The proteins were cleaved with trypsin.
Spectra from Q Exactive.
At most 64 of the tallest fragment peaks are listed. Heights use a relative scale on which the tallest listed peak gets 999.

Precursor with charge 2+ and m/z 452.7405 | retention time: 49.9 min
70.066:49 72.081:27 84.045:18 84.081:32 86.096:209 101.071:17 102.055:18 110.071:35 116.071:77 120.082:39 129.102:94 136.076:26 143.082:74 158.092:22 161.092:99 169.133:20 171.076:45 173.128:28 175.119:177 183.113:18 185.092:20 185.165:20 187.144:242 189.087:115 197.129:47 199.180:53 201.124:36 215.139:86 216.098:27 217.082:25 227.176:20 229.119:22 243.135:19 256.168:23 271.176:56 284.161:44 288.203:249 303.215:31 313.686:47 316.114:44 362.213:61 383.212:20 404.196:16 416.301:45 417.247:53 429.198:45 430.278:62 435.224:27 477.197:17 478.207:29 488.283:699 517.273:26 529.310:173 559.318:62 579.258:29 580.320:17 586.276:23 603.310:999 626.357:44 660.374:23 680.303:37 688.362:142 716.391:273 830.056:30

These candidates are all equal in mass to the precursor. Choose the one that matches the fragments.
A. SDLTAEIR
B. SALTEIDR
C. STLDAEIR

It's C: STLDAEIR.

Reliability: 0.99
Peak identities: y1+ (175.119) | y2+ (288.203) | y3+ (417.247) | y4+ (488.283) | y5+ (603.310) | y6+ (716.391) | b2+ (189.087) | y1-NH3+ (158.092) | y2-NH3+ (271.176) | b2-H2O+ (171.076) | b3-H2O+ (284.161) | a2+ (161.092) | int TL-CO (187.144) | int TL-H2O (197.129) | int LD-CO (201.124) | int TL (215.139) | int LD (229.119) | int EI (243.135) | int DAE (316.114) | int LDAE (429.198) | immonium E-H2O (84.045) | immonium L/I (86.096) | immonium E (102.055)